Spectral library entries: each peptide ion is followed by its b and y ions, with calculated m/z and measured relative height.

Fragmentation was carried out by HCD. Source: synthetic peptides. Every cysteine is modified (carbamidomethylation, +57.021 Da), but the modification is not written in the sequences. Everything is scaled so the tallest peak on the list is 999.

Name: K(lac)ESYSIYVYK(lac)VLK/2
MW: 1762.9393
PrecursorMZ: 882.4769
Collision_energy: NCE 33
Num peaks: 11
147.11 636 y1+
260.20 539 y2+
330.17 198 b2+
359.27 575 y3+
417.20 142 b3+
559.38 617 y4+
603.29 151 b9++
722.44 999 y5+
821.51 505 y6+
984.58 859 y7+
1504.76 167 b11+

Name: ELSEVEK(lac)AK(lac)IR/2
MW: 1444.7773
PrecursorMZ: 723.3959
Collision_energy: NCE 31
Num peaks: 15
175.12 999 y1+
243.13 392 b2+
288.20 147 y2+
330.17 239 b3+
459.21 35 b4+
559.36 269 y4+
636.34 49 b10++
687.32 58 b6+
759.47 199 y5+
887.44 303 b7+
888.51 501 y6+
987.58 284 y7+
1116.63 225 y8+
1158.59 17 b9+
1203.66 320 y9+

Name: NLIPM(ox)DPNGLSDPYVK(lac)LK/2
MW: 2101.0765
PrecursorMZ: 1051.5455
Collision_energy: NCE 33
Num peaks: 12
147.11 178 y1+
228.13 974 b2+
260.20 222 y2+
341.22 545 b3+
460.31 345 y3+
559.38 98 y4+
819.50 999 y6+
881.44 56 y15++
1021.56 238 y8+
1191.66 96 y10+
1402.76 352 y12+
1517.78 83 y13+

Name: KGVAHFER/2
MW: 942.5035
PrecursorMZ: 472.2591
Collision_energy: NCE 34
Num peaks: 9
175.12 802 y1+
186.12 51 b2+
294.65 140 y4++
304.16 231 y2+
320.68 95 b6++
330.17 130 y5++
451.23 74 y3+
588.29 569 y4+
659.33 999 y5+